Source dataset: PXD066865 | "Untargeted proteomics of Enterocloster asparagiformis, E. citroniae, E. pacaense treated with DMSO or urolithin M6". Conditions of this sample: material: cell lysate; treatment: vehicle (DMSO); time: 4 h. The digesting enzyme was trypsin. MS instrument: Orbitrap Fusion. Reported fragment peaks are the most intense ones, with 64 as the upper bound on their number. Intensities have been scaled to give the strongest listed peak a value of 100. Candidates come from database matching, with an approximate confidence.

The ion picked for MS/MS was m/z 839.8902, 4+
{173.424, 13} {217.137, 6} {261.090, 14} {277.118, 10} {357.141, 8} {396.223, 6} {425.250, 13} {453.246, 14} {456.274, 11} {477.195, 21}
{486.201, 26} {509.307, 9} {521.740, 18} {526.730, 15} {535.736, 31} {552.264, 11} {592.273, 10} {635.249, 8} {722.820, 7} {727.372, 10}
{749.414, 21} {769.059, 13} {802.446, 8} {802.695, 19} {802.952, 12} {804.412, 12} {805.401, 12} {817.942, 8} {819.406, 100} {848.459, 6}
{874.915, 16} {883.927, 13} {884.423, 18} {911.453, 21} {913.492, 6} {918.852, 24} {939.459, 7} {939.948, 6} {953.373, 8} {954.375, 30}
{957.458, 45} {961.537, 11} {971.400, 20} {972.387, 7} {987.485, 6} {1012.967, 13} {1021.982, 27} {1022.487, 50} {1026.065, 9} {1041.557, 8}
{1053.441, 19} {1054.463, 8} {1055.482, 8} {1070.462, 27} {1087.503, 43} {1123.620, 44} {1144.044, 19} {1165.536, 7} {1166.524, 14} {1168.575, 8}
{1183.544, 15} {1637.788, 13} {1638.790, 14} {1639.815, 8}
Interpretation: QSGGHGQFGDVIMEFEPSGDLEKPYVFEEK (90%)
PTMs: none; Calculated monoisotopic mass: 3355.5343 Da; Error: -0.8 ppm; Matched intensity: 66%; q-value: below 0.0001; Source protein: Putative translation elongation factor G (CLOSTASPAR_05682, C0D8T3); Residues: 498-527; Observed mass: 3355.532 Da
Explained peaks: int. ME (261.090), int. EF (277.118), int. PSGD (357.141), b10-18^2 (477.195), b10^2 (486.201), b11-18^2 (526.730), b11^2 (535.736), y4 (552.264), b12^2 (592.273), b7-17 (635.249), y12^2 (727.372), y14^2 (819.406), y15-18^2 (874.915), y15^2 (883.927), y15^2 isotope (884.423), y7 (911.453), b10-18 (953.373), b10-17 (954.375), y16^2 (957.458), b10 (971.400), y17-18^2 (1012.967), y17^2 (1021.982), y17^2 isotope (1022.487), b11-17 (1053.441), b11 (1070.462), y18^2 (1087.503), y19^2 (1144.044), b12-18 (1165.536), b12-17 (1166.524), y9 (1168.575), b12 (1183.544), y14 (1637.788), y14 isotope (1638.790)